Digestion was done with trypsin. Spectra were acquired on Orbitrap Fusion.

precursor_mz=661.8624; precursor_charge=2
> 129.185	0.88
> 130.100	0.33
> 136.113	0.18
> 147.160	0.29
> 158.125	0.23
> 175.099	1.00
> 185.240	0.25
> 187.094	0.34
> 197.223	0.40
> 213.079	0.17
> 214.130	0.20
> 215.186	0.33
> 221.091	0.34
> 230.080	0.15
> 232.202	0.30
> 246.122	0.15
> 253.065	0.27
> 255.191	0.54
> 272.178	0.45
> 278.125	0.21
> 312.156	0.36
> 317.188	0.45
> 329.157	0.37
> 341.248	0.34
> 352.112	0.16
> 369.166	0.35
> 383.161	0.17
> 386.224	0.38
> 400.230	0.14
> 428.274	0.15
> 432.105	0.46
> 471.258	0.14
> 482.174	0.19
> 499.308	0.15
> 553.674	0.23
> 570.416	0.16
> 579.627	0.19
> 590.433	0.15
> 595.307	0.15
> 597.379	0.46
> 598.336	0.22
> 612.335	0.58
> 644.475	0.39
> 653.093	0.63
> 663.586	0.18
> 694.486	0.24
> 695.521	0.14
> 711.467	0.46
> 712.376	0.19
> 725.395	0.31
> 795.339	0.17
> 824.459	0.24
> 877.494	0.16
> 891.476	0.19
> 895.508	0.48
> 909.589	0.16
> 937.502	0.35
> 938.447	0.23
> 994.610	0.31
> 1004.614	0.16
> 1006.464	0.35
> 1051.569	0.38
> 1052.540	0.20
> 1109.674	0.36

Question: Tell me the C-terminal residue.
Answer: R (arginine).

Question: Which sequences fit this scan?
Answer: GRDVAVLPENPR
Confidence: 0.99

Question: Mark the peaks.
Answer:
272.178 y(2)
386.224 y(3)
612.335 y(5)
725.395 y(6)
824.459 y(7)
895.508 y(8)
994.610 y(9)
214.130 b(2)
329.157 b(3)
598.336 b(6)
937.502 b(9)
1051.569 b(10)
595.307 y(5)-NH3
877.494 y(8)-H2O

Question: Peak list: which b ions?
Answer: b2, b3, b6, b9 and b10.

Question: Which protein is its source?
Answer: Uncharacterized protein (MSMEI_1229, I7F7Z3), residues 314 to 325.

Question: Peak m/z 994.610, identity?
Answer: The annotation at m/z 994.610 is y(9), which stands for the last 9 residues (VAVLPENPR), charge 1+.

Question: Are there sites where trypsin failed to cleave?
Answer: Total missed: 1 (after R2).